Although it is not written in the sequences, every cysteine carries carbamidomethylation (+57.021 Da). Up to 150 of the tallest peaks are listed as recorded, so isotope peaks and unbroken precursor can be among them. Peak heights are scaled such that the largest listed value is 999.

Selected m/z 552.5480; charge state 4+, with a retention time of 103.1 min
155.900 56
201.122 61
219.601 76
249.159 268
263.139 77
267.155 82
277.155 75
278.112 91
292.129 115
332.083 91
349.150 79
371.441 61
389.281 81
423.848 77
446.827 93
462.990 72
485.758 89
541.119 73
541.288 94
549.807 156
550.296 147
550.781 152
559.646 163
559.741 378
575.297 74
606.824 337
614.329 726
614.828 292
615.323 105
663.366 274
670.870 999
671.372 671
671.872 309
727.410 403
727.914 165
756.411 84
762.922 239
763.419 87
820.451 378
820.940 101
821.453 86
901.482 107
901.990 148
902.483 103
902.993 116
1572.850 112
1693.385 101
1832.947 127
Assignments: 549.807 is y8++ | 614.329 is y9++ | 670.870 is y10++ | 727.410 is y11++ | 901.482 is y14++ | 292.129 is b3+ | 762.922 is b13++ | 820.451 is y6-H2O+ | 541.288 is y8-NH3++ | 249.159 is int. YI-CO | 277.155 is int. YI | 278.112 is int. YN | 349.150 is int. YNA | 614.828 is y9++ 13C | 671.372 is y10++ 13C | 671.872 is y10++ 13C2 | 727.914 is y11++ 13C | 763.419 is b13++ 13C | 821.453 is y6-H2O+ 13C | 901.990 is y14++ 13C
Candidate: GAYIYNALIEFIRSEYRK via the M+1 peak
Match confidence: 0.85
PTMs: none
Theoretical neutral mass: 2205.1582 Da
Explained intensity: 62%
From protein: Threonine--tRNA ligase 1, cytoplasmic (TARS1, P26639)
Residues: 349-366
Species: Homo sapiens
Neutral mass: 2206.163 Da (M+1 peak)
Order not shown by the fragments: G1-Y3, Y5-A7, F11-R13, S14-K18

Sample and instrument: The sample was obtained from Homo sapiens. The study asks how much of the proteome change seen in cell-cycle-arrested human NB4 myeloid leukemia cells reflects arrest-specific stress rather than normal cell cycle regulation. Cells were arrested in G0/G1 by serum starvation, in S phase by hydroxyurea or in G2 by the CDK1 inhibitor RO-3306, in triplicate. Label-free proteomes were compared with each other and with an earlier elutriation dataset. Conditions of this sample: strain: NB4; material: cells; medium: RPMI-1640; method: label-free nanoLC-MS/MS, Q Exactive, Top10 HCD. Digestion enzyme: trypsin. Fragmentation: HCD.